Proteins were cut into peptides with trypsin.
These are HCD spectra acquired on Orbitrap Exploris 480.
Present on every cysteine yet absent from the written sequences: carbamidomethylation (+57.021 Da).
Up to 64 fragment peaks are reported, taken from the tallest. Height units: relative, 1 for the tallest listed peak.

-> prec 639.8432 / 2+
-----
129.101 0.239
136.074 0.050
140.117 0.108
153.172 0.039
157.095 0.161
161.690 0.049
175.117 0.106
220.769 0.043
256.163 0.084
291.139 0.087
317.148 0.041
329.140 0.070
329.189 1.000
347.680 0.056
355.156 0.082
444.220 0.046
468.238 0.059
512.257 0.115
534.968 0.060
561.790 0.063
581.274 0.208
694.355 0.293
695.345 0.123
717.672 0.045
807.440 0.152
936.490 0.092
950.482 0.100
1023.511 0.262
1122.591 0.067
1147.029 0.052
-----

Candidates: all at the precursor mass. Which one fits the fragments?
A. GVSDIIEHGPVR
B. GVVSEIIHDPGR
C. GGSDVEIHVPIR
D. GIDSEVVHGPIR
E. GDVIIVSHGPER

B. A count of matched b and y ions gives 7 for A, 15 for B, 1 for C, 1 for D and 1 for E.

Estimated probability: 99%
Peak labels: a(2) 129.101 | b(2) 157.095 | y(1) 175.117 | b(3) 256.163 | y(3) 329.189 | y(6)^2 347.680 | y(4) 444.220 | y(9)^2 512.257 | y(10)^2 561.790 | y(5) 581.274 | y(6) 694.355 | y(7) 807.440 | y(8) 936.490 | b(9) 950.482 | y(9) 1023.511 | y(10) 1122.591